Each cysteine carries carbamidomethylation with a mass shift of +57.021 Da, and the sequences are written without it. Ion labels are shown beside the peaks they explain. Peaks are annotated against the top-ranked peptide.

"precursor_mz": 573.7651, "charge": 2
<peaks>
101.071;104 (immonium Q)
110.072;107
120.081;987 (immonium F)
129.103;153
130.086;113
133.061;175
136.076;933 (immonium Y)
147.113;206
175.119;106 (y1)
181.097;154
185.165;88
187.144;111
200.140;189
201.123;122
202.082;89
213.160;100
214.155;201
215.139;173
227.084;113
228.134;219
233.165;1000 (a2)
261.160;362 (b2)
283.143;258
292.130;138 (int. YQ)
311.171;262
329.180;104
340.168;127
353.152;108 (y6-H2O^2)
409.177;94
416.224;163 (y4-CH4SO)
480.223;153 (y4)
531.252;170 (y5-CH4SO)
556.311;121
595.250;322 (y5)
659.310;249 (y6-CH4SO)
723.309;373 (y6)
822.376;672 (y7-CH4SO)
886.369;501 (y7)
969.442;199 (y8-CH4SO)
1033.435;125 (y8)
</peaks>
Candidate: IFYQDAM(+15.99)SR
Confidence: firm
Modified residues: oxidation on M7; Elemental formula: C50H75N13O16S; Calculated monoisotopic mass: 1145.5175 Da; Matched intensity: 67%; Bonds covered: 6 of 8; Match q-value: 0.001; Order taken from the database: A6-S8

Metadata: The protease used was trypsin. Fragmentation was carried out by HCD, with Q Exactive HF as the instrument.